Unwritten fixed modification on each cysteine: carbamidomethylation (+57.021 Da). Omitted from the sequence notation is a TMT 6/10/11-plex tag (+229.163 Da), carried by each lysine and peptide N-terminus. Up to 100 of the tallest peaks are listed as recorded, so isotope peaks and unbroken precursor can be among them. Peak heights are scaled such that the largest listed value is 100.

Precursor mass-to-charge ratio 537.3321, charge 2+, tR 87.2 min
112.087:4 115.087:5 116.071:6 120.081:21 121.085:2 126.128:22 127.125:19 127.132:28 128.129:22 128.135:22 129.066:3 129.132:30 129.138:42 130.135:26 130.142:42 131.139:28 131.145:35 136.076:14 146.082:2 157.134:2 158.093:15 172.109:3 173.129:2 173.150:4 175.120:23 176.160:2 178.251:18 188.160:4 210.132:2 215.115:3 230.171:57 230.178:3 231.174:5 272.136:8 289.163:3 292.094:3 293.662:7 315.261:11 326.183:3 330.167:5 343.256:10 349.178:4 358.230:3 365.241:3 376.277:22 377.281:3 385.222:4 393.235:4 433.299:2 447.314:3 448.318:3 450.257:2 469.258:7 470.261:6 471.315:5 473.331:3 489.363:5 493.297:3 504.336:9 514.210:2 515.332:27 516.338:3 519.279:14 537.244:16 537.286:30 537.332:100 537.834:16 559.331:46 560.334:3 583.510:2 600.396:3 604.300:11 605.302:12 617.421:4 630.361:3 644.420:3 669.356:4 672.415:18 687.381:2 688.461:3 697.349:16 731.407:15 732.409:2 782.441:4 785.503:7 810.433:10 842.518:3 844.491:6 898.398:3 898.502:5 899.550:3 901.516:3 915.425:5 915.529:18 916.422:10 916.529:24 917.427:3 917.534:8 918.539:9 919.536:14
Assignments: y1+ +R = 175.120; y3+ +GG = 289.163; y5+ +II = 515.332; y6+ +D = 630.361; y7+ +T = 731.407; b1+ +I = 343.256; b3+ +TD = 559.331; b4+ +I = 672.415; b5+ +I = 785.503; b6+ +G = 842.518; b7+ +G = 899.550; y1-NH3+ = 158.093; y2-NH3+ = 215.115; y3-NH3+ = 272.136; y4-NH3+ = 385.222; a1+ = 315.261; a4+ = 644.420; prec++ = 537.332; internal TDI = 330.167; imm(R-NH3) = 112.087; whole tag = 230.171; tag reporter = 126.128; tag reporter = 127.125; tag reporter = 127.132; tag reporter = 128.129; tag reporter = 128.135; tag reporter = 129.132; tag reporter = 129.138; tag reporter = 130.135; tag reporter = 130.142; tag reporter = 131.139; tag reporter = 131.145; whole tag 13C = 231.174; y5+ 13C = 516.338; prec++ 13C = 537.834; b3+ 13C = 560.334; y7+ 13C = 732.409
Top candidate: ITDIIGGR
How sure: 99%
Mods: only the fixed ones | Elemental formula: C44[13C]4H85N12[15N]O14 | Theoretical neutral mass: 1072.6443 Da | Precursor mass error: +4.9 ppm | Intensity explained: 62% | Backbone bonds with an ion: 7 of 7 | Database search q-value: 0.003 | Protein: UPF0145 protein Dhaf_3855 (Dhaf_3855, B8FS83) | Position in protein: 39-46 | Taxon: Desulfitobacterium hafniense | Observed mass: 1072.650 Da | Termini: one end was not made by the enzyme

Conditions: Sample source (organism): Desulfitobacterium hafniense DCB-2. Sample details: strain: DCB-2; material: cells; extract: OFF-Gel peptide fraction; fraction: 06. The sample was digested using trypsin. The fragmentation method was HCD, and the measurements were made on Orbitrap Fusion Lumos.